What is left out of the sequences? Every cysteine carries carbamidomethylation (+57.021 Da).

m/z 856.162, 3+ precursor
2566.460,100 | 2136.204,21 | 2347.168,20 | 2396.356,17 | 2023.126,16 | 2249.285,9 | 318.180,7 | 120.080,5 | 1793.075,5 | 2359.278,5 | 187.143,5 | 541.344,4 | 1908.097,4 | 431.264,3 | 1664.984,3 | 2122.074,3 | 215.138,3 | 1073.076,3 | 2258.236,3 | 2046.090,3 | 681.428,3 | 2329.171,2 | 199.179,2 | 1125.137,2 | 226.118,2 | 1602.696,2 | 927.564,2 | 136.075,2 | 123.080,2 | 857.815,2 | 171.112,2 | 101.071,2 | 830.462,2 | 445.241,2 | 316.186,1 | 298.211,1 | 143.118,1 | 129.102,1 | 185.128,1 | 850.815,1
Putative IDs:
#1 GLFIIDDKGILRQITINDLPVGR	probable
Mods: none; Elemental formula: C116H196N32O33; Theoretical neutral mass: 2565.4643 Da; Matched intensity: 73%; Bonds covered: 8 of 22; Observed mass: 2565.464 Da; Order taken from the database: G1-L2, G9-D18, L19-R23
What each peak is: 2566.460 precursor | 2136.204 y19 | 2396.356 y21 | 2023.126 y18 | 2249.285 y20 | 318.180 b3 | 120.080 Imm-F | 1793.075 y16 | 541.344 y5 | 1908.097 y17 | 431.264 b4 | 1664.984 y15 | 171.112 b2 | 101.071 Imm-Q | 143.118 a2

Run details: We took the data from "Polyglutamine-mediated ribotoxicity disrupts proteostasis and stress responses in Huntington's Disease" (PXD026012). Organisms in this study: Homo sapiens and Mus musculus. Proteins were cut into peptides with trypsin. Peaks come from MaxQuant's processed lists, in which most multiply charged fragments are given as 1+.